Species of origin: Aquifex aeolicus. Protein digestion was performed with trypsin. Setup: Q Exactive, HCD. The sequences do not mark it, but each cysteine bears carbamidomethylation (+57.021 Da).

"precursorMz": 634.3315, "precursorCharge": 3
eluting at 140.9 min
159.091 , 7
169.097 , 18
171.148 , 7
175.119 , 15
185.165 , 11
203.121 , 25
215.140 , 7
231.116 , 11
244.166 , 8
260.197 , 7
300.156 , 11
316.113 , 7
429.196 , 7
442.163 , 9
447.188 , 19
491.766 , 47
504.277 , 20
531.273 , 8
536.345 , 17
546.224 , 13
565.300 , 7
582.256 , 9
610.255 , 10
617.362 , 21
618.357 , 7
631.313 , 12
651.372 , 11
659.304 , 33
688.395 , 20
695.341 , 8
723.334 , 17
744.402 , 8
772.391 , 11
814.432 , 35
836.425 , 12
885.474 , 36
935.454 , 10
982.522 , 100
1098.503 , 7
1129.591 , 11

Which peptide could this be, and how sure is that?
MVEEGLIFPAYDYLLK
Match confidence: very strong

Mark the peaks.
  169.097 internal PA
  203.121 a2
  231.116 b2
  260.197 y2
  300.156 internal EGL
  316.113 internal EEG
  429.196 internal EEGL
  442.163 internal YDY
  447.188 internal PAYD
  491.766 y8++
  536.345 y4
  546.224 b5
  565.300 y9++
  610.255 internal PAYDY
  631.313 a6
  651.372 y5
  659.304 b6
  723.334 internal PAYDYL
  772.391 b7
  814.432 y6
  885.474 y7
  982.522 y8
  1129.591 y9

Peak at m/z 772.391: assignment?
m/z: 772.391 | Ion: b7 | Description: the first 7 residues (MVEEGLI), charge 1+

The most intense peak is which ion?
The identity of the m/z 982.522 peak is y8: the last 8 residues (PAYDYLLK), charge 1+.

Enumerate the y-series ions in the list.
y2, y4, y5, y6, y7, y8 and y9.

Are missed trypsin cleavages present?
No missed sites.